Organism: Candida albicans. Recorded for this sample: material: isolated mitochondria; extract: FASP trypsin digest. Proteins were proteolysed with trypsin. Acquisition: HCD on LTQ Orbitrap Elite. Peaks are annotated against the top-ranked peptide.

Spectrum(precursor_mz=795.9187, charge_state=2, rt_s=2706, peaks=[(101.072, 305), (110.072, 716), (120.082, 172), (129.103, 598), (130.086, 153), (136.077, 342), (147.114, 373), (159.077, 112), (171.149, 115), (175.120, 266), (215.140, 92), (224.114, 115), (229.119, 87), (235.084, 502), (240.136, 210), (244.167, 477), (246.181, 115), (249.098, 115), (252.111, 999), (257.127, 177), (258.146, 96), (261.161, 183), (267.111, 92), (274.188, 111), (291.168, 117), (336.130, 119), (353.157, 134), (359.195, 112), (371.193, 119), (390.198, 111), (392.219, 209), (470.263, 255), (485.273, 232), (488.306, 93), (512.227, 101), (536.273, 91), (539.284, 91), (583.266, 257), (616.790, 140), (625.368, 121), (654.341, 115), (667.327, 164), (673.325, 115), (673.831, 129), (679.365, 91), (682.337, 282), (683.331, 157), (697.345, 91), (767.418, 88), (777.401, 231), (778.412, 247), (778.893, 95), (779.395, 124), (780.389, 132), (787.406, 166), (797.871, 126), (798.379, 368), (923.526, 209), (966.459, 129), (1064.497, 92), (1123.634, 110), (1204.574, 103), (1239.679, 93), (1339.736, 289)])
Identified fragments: y1 = 147.114, y2 = 246.181, y4 = 488.306, y5 = 625.368, y8 = 923.526, y10 = 1123.634, y12 = 1339.736, b2 = 252.111, b3 = 353.157, b9 = 966.459, b11²⁺ = 616.790, b12²⁺ = 673.325, y1-H2O = 129.103, y1-NH3 = 130.086, b2-NH3 = 235.084, b3-NH3 = 336.130, a2 = 224.114, precursor-NH3²⁺ = 787.406, internal SIG-H2O = 240.136, internal SIG = 258.146, imm Q = 101.072, imm H = 110.072, b12²⁺+i = 673.831
Call: NHTDSIGIQHELVK (99%)
Modifications: none
Formula: C68H111N21O23
Theoretical neutral mass: 1589.8162 Da
Bond coverage: 9 of 13
Protein: Phosphatidylinositol 4-kinase PIK1alpha (PIKALPHA, Q9UW20)
Position in protein: 33-46
Species: Candida albicans
Neutral mass: 1589.823 Da
Order not fixed by the main ion series: N1-H2, S5-I6, G7-Q9